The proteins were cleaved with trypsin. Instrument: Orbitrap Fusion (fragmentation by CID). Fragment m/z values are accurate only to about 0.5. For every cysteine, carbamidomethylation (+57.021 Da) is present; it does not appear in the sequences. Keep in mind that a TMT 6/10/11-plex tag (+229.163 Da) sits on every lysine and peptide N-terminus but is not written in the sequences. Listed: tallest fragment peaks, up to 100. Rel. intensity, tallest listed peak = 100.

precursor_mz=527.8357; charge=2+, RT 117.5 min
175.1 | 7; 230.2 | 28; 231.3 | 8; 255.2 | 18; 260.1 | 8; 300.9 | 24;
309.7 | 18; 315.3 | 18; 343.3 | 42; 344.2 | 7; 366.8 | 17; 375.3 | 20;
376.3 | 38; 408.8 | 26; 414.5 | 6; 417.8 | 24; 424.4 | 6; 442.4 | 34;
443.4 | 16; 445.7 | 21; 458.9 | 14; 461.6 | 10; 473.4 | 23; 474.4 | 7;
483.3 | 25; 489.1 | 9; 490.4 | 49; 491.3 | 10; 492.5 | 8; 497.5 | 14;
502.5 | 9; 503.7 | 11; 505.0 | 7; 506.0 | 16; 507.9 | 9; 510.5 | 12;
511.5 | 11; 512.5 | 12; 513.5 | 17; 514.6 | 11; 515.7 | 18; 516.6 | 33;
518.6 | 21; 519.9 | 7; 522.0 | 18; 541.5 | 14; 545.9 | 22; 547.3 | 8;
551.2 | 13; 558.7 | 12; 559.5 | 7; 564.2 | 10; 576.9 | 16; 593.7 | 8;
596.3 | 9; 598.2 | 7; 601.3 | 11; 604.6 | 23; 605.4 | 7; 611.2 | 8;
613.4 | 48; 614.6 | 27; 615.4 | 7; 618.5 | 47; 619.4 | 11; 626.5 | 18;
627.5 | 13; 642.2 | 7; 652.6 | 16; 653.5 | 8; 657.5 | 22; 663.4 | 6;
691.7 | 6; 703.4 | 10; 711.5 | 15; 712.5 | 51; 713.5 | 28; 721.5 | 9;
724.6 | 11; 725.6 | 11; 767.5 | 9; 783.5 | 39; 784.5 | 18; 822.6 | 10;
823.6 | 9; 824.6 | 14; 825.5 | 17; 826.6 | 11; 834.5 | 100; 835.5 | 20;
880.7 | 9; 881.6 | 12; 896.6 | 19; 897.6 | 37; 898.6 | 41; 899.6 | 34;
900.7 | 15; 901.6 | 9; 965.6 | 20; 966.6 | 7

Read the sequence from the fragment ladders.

At charge 2+, a precursor m/z of 527.8357 gives a neutral mass of 1053.657 Da.

Beginning at water plus a proton (19.018), read the y ions from the C-terminus:
y1 175.1: +156.1 = R
y 613.4: +438.3 = a gap, not read here
y 712.5: +99.1 = V
Step from the final y ion to the whole peptide (MH+): 342.2 = L/I with the terminal +229.16

b ladder as read from the N-terminus, with a proton (1.007) as the base:
b1 343.3: +342.3 = L/I with the terminal +229.16
b2 442.4: +99.1 = V
b4 652.6: +210.2 = perhaps L/I + P (order unknown)
b5 783.5: +130.9 = M
Difference between MH+ less water and the last b ion: 253.2 = perhaps P + R (order unknown)

From b 783.5, y 175.1 and the neutral mass: 97.1 = P

Result: LV[gap 210.2]MPR, incomplete where a mass is shown. L is written for L/I.

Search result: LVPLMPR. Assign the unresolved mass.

210.2 Da is PL, whose residues add up to 210.137.
Calculated mass 1053.657 Da; observed 1053.657 Da.

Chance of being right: 0.95
Ions assigned:
y1 175.1
y2-NH3 255.2
a1 315.3
b1 343.3
a2 414.5
b2-H2O 424.4
b2 442.4
y5-NH3 596.3
y5 613.4
b4 652.6
b4 M+1 653.5
y6 712.5
y6 M+1 713.5
b5 783.5
b5 M+1 784.5